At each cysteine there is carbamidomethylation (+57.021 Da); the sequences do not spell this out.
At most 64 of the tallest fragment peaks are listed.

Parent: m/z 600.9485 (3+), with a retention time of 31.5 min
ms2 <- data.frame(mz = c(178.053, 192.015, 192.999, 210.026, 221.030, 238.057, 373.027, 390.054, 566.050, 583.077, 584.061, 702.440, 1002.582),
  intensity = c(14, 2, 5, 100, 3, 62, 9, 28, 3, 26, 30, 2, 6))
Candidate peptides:
1) ILNGESTEEFEYVDR (prob. 60%)
2) anything else (prob. 40%)
Measured neutral mass: 1799.824 Da
Annotated peaks: none made

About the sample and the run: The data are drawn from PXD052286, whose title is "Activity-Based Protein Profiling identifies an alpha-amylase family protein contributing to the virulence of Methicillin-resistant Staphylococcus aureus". Sample origin: Staphylococcus aureus. Conditions of this sample: strain: USA300 JE2; material: cells; medium: tryptic soy agar with 100 mM MgCl2; time: 24 h growth; extract: streptavidin enrichment of probe-labelled proteins. Cleavage enzyme: trypsin. Data were collected with CID fragmentation on LTQ Orbitrap.